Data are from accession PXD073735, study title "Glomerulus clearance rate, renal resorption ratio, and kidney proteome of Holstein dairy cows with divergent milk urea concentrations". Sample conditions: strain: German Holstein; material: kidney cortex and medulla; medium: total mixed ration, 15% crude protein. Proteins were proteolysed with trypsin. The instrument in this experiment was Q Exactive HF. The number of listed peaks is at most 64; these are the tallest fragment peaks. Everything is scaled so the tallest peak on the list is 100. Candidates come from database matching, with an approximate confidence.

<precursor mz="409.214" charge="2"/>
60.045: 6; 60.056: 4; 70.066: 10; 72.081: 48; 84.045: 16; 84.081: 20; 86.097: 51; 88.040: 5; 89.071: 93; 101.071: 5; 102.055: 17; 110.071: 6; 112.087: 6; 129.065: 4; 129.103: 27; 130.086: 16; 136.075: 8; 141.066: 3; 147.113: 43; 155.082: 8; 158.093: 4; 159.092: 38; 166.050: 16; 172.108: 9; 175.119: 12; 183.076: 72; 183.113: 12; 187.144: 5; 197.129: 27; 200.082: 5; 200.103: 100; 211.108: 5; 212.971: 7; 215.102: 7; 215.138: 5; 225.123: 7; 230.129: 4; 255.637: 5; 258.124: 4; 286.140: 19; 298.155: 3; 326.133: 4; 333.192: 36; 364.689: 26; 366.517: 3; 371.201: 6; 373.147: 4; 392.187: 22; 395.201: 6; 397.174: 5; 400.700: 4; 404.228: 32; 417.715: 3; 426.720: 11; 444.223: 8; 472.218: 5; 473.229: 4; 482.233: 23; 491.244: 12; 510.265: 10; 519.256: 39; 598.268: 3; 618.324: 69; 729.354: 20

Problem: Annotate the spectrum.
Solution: y1 +K (147.113), y2 +W (333.192), y3 +A (404.228), y4 +D (519.256), y5 +V (618.324), b2 +AQ (200.103), y1-18 (129.103), y1-17 (130.086), y6-17 (729.354), y6-18^2+ (364.689), b2-17 (183.076), b4-17 (397.174), a2 (172.108), parent-17^2+ (400.700), int VD (215.102), int AW-28 (230.129), int AW (258.124), int VDA (286.140), int VDAW (472.218), imm(V) (72.081), imm(Q-17) (84.045), imm(K-17) (84.081), imm(D) (88.040), imm(Q) (101.071), imm(W) (159.092)

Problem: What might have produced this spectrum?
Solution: AQVDAWK
Confidence: confident, 99%

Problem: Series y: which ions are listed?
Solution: y1, y2, y3, y4 and y5.